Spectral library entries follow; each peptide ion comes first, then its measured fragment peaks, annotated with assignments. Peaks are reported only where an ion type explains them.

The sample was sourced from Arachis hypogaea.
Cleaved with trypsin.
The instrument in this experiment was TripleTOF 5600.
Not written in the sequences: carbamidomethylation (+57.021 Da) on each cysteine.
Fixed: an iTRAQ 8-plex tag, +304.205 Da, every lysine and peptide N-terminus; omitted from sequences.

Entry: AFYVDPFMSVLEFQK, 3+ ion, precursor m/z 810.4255
1) '900.475' '100' = b5
2) '523.313' '42' = b2
3) '451.312' '34' = y1
4) '686.368' '33' = b3
5) '785.450' '21' = b4
6) '376.256' '16' = b1
7) '726.449' '16' = y3
8) '136.073' '15' = Y immonium
9) '1144.606' '10' = b7
10) '968.583' '10' = y5
11) '495.314' '10' = a2
12) '658.396' '10' = a3
13) '579.379' '9' = y2
14) '855.494' '6' = y4
15) '837.476' '6' = y4-H2O
16) '276.135' '6' = int FQ
17) '562.355' '6' = y2-NH3
18) '104.051' '5' = M immonium
19) '1344.657' '5' = b9-H2O
Confidence in the match: 99%

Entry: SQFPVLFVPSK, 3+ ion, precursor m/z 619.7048
1) '667.369' '100' = b3
2) '635.402' '96' = y3
3) '863.512' '56' = y5-H2O
4) '863.478' '44' = b5
5) '520.297' '31' = b2
6) '976.577' '28' = b6
7) '451.317' '28' = y1
8) '639.370' '21' = a3
9) '764.419' '20' = b4
10) '305.211' '20' = intact tag
11) '538.351' '19' = y2
12) '392.252' '13' = b1
13) '976.610' '13' = y6-H2O
14) '502.302' '11' = b2-H2O
15) '835.496' '10' = a5
16) '492.307' '9' = a2
17) '1123.643' '9' = b7
Confidence in the match: 99%

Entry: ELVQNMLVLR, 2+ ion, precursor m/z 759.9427
1) '1518.902' '100' = parent
2) '434.251' '11' = b1
3) '547.335' '5' = b2
4) '972.566' '4' = y8
5) '873.502' '3' = y7
6) '1214.668' '3' = b8-NH3
7) '888.513' '2' = b5
8) '745.449' '2' = y6
9) '646.404' '2' = b3
10) '519.342' '2' = a2
11) '1019.535' '2' = b6
12) '305.213' '2' = intact tag
13) '406.260' '2' = a1
14) '1132.654' '1' = b7
15) '728.401' '1' = y6-NH3
16) '856.482' '1' = y7-NH3
Confidence in the match: 99%

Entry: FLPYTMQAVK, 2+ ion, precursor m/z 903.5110
1) '452.278' '100' = b1
2) '565.364' '90' = b2
3) '1241.695' '46' = y8
4) '451.316' '31' = y1
5) '1354.782' '26' = y9
6) '424.283' '20' = a1
7) '1355.737' '16' = b9
8) '537.371' '15' = a2
9) '550.386' '12' = y2
10) '621.414' '9' = y3
11) '1256.685' '8' = b8
12) '981.571' '8' = y6
13) '825.470' '7' = b4
14) '926.539' '7' = b5
15) '749.477' '5' = y4
16) '880.526' '4' = y5
17) '797.486' '4' = a4
18) '1185.614' '4' = b7
19) '908.504' '4' = b5-H2O
20) '1057.568' '4' = b6
21) '604.389' '4' = y3-NH3
Confidence in the match: 99%